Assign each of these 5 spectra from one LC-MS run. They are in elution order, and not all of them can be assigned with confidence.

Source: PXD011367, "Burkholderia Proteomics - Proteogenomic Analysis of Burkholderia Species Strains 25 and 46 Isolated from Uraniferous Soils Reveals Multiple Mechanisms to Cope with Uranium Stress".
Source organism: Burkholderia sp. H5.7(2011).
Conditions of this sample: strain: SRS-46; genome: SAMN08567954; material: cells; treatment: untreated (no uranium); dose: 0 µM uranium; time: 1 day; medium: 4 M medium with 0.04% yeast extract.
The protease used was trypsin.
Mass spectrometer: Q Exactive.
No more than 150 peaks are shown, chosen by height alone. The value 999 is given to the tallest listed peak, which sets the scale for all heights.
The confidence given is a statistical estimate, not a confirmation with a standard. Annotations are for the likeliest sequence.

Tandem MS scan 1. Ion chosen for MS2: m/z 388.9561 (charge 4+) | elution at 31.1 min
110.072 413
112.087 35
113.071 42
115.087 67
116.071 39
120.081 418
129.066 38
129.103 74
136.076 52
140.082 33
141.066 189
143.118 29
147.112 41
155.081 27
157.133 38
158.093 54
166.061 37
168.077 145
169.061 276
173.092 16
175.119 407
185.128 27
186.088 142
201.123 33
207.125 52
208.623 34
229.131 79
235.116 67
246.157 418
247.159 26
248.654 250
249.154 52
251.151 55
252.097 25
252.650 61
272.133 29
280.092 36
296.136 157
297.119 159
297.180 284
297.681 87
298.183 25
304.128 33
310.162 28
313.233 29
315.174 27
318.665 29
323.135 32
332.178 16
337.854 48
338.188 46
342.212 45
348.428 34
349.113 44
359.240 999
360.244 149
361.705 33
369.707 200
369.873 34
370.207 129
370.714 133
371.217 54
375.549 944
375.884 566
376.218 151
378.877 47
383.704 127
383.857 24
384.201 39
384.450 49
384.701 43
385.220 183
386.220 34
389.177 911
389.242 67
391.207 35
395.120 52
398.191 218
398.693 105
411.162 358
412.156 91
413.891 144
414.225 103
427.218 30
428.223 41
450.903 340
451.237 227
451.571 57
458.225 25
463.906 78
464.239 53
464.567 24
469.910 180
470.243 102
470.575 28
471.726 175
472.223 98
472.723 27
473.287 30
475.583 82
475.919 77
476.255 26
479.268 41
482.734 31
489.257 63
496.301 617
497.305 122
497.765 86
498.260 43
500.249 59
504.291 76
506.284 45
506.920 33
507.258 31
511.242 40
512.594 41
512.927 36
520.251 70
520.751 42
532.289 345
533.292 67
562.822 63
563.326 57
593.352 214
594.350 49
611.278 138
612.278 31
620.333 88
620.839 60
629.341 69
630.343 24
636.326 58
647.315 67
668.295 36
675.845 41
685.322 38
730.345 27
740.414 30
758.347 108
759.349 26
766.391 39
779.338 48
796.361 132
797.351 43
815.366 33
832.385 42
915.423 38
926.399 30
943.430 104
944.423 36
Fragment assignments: 359.240 (y3+), 496.301 (y4+), 246.157 (y2+), 110.072 (H immonium), 175.119 (y1+), 248.654 (y4++), 360.244 (y3+ 13C), 497.305 (y4+ 13C), 758.347 (b7+), 475.583 (y13+++), 229.131 (y2-NH3+), 475.919 (y13+++ 13C), 158.093 (y1-NH3+), 249.154 (y4++ 13C), 384.450 (precursor-H2O++++), 342.212 (y3-NH3+), 384.701 (precursor-NH3++++), 112.087 (R-NH3 immonium), 247.159 (y2+ 13C), 476.255 (y13+++ 13C2), 759.349 (b7+ 13C)
Hits:
1) QIGAC(+57.02)DLLDAHLAR, 0.70
2) QGIAC(+57.02)DLLDAHLAR, 0.05
3) something unlisted, 0.25
Neutral mass: 1551.795 Da

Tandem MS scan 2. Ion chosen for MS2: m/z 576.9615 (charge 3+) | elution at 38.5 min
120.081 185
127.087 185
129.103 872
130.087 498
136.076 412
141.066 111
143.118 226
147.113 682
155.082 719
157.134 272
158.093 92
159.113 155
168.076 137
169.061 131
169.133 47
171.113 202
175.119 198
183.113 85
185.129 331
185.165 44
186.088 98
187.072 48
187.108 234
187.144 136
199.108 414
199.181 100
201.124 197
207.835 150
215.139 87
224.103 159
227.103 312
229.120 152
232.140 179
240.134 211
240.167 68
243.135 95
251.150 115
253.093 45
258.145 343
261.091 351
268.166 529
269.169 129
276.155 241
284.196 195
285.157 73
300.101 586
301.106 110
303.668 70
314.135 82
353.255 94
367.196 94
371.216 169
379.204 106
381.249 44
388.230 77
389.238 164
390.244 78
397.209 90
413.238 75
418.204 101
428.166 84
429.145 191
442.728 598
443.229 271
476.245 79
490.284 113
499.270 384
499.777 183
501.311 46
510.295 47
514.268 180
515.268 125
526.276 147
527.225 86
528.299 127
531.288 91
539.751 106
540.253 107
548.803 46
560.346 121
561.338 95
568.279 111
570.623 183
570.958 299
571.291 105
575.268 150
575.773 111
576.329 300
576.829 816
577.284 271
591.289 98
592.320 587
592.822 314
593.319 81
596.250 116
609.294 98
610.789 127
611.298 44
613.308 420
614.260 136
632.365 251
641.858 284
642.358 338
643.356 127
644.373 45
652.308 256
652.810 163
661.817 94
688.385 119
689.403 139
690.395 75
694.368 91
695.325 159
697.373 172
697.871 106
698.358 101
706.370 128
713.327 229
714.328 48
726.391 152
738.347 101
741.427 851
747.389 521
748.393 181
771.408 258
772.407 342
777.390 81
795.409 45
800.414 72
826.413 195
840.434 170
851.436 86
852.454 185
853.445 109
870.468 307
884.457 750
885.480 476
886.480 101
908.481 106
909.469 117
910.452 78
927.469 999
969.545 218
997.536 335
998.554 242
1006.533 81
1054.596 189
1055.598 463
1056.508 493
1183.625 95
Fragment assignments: nothing assigned
Hits: unknown
Neutral mass: 1727.863 Da

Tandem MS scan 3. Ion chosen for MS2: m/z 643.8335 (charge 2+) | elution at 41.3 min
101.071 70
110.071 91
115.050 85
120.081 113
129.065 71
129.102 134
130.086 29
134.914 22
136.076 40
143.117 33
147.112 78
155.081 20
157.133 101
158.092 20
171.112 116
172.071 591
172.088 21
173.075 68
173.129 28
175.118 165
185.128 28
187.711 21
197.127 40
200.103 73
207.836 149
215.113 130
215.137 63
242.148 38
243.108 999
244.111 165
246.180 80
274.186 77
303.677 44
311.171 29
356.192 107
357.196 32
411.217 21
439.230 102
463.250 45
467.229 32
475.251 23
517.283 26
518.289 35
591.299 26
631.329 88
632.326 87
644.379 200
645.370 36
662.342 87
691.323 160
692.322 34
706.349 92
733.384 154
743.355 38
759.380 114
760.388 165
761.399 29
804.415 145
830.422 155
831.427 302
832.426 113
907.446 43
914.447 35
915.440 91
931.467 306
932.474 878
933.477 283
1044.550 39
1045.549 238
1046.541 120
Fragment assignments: 243.108 (b3+), 172.071 (b2+), 931.467 (y9+), 175.118 (y1+), 244.111 (b3+ 13C), 215.113 (a3+), 356.192 (b4+), 173.075 (b2+ 13C), 1044.550 (y10+), 242.148 (int. GAL), 914.447 (y9-NH3+), 357.196 (b4+ 13C), 158.092 (y1-NH3+)
Hits:
1) NGALNGATWAVGR, 0.40
2) something unlisted, 0.60
Neutral mass: 1285.652 Da

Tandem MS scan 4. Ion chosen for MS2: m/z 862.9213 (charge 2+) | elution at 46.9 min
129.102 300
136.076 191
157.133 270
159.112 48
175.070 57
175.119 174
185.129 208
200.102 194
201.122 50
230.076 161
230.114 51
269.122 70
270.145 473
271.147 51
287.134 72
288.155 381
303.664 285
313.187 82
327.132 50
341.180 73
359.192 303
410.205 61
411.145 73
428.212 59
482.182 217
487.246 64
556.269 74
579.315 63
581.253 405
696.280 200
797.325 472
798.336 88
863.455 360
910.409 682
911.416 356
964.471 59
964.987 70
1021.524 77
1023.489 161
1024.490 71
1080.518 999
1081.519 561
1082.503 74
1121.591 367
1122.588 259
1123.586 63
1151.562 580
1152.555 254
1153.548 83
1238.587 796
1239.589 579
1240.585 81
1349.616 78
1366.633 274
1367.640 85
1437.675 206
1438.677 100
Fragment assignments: 910.409 (b10+), 911.416 (b10+ 13C), 175.119 (y1+)
Hits:
1) TGRGAGHDGTPGSGAAGAAR at M+1, 0.25
2) something unlisted, 0.75
Neutral mass: 1723.828 Da (M+1 peak)

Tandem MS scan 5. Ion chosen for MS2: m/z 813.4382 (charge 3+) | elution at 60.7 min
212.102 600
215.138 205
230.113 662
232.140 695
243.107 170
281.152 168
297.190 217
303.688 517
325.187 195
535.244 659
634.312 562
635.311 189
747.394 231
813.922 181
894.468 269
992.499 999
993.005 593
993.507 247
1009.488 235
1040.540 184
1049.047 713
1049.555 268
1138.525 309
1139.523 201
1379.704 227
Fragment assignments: nothing assigned
Hits: no reliable match
Neutral mass: 2437.293 Da